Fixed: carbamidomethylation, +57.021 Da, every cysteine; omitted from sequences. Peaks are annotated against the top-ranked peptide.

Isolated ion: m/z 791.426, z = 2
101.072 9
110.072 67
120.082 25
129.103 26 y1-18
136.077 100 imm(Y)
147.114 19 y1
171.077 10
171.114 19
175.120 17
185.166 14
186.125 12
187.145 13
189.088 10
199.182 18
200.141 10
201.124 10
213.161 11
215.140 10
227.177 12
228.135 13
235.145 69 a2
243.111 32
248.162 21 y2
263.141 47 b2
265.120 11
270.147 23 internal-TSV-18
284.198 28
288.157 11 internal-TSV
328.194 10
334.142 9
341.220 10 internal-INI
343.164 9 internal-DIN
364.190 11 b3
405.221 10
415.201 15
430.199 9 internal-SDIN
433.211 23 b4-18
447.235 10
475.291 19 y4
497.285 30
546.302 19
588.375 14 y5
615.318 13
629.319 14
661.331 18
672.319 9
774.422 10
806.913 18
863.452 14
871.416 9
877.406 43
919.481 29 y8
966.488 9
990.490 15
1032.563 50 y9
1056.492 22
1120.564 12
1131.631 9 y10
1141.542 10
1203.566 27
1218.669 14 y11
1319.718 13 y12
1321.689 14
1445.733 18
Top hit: VYTSVLESDINITK, 99%
Molecular formula: C70H116N16O25 | Theoretical neutral mass: 1580.8298 Da | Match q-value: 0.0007 | Source protein: NAD-dependent epimerase/dehydratase domain-containing protein (CAALFM_C301610WA, A0A1D8PJA6) | Residues: 21-34 | Protein's organism: Candida albicans | Measured neutral mass: 1580.837 Da | Peptide ends: one end was not made by the enzyme | Stretches of unproven order: V1-Y2, E7-D9, N11-I12

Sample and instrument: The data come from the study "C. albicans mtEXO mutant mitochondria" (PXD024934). The sample was taken from Candida albicans. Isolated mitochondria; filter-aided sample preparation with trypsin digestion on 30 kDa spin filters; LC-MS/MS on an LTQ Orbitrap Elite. For digestion, trypsin was used. MS instrument: LTQ Orbitrap Elite | fragmentation: HCD.